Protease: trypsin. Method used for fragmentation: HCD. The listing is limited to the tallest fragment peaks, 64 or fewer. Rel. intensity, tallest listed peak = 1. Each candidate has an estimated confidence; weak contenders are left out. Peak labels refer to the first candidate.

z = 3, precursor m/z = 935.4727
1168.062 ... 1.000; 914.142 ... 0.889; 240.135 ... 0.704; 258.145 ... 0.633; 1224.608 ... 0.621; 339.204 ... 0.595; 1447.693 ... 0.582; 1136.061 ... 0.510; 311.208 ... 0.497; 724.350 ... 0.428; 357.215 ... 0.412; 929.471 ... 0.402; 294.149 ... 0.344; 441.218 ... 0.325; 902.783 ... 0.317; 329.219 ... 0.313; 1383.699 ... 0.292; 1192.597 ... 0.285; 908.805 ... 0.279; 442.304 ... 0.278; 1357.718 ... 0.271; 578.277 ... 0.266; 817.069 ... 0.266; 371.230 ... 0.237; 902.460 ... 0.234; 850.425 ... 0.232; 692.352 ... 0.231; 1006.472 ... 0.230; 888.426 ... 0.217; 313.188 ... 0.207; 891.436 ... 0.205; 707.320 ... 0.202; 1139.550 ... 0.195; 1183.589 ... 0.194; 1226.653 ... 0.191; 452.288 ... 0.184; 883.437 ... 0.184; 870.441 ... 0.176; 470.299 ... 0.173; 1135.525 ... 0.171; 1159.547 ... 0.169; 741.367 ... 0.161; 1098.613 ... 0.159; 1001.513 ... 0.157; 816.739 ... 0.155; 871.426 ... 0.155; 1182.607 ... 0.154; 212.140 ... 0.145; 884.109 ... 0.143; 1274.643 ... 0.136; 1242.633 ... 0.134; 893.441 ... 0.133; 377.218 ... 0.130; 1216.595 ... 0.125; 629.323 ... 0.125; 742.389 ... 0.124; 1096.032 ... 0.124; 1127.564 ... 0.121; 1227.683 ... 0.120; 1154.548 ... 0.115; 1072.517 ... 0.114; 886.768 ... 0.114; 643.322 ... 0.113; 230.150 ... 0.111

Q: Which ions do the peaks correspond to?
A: 230.150 = a3; 240.135 = b3-H2O; 258.145 = b3; 294.149 = y2; 313.188 = internal PSK; 329.219 = a4; 339.204 = b4-H2O; 357.215 = b4; 371.230 = internal KLE; 377.218 = y3-CH4SO; 441.218 = y3; 442.304 = a5; 452.288 = b5-H2O; 470.299 = b5; 578.277 = y4; 643.322 = y5-CH4SO; 692.352 = y12-CH4SO++; 707.320 = y5; 724.350 = y12++; 883.437 = y23+++; 891.436 = y7; 914.142 = parent-CH4SO+++; 929.471 = parent-H2O+++; 1006.472 = y8; 1096.032 = y18++; 1098.613 = b11; 1136.061 = y20-CH4SO++; 1139.550 = y19++; 1159.547 = y20-NH3++; 1168.062 = y20++; 1182.607 = b22++; 1192.597 = y21-CH4SO++; 1224.608 = y21++; 1357.718 = b13; 1383.699 = y12-CH4SO; 1447.693 = y12

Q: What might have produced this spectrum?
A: VGTVIGSNKLEQMPSKEDAIEHFM[Oxidation]K
How sure: 99%
Lower-ranked matches: -